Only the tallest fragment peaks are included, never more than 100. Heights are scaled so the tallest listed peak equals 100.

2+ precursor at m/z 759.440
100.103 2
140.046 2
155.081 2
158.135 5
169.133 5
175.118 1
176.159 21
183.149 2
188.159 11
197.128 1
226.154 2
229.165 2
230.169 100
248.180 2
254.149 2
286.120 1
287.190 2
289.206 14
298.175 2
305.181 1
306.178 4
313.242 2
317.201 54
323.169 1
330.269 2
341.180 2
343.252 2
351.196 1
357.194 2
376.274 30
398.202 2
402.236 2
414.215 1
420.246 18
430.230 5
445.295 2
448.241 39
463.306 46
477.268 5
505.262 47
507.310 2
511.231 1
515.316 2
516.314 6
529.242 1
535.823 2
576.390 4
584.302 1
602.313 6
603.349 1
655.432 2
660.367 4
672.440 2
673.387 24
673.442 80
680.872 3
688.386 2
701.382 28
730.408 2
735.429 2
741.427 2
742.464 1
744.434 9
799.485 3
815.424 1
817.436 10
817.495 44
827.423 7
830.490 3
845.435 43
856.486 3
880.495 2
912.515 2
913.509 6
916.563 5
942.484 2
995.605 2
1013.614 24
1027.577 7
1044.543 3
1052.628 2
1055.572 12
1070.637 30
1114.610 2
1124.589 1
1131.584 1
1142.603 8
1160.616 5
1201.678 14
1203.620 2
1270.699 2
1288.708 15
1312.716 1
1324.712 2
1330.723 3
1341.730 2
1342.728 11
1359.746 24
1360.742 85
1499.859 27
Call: [TMT6plex]-SMGPVGSPISK[TMT6plex]
Certainty: 99%
Formula: C61[13C]8H118N14[15N]2O19S
Calculated mass: 1516.8689 Da
Share of listed intensity explained: 71%
Cleavages seen: 9 of 10
Observed mass: 1516.865 Da
Stretches of unproven order: G6-S7
Fragment matches:
155.081: int(GP)
169.133: int(PV-CO)
197.128: int(PV)
230.169: cleaved tag
254.149: int(GPV)
286.120: int(MGP)
289.206: a1+
298.175: int(SPI)
317.201: b1+
341.180: int(PVGS)
376.274: y1+
420.246: a2+
430.230: b2-H2O+
445.295: y2-H2O+
448.241: b2+
463.306: y2+
477.268: a3+
505.262: b3+
507.310: y8++
535.823: y9++
576.390: y3+
584.302: b4-H2O+
602.313: b4+
655.432: y4-H2O+
673.387: a5+
673.442: y4+
701.382: b5+
742.464: y5-H2O+
799.485: y6-H2O+
817.436: a7+
817.495: y6+
827.423: b7-H2O+
845.435: b7+
916.563: y7+
942.484: b8+
995.605: y8-H2O+
1013.614: y8+
1027.577: a9+
1052.628: y9-H2O+
1055.572: b9+
1070.637: y9+
1114.610: a10+
1124.589: b10-H2O+
1142.603: b10+
1201.678: y10+

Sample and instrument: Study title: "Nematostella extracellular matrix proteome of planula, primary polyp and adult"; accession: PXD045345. The specimen is from Nematostella vectensis. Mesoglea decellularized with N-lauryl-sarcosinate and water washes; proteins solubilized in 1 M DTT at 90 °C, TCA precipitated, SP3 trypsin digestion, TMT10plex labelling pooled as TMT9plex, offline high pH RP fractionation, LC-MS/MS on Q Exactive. The sample: material: decellularized mesoglea (extracellular matrix). The protein sample was treated with trypsin for digestion. Instrument for these spectra: Q Exactive.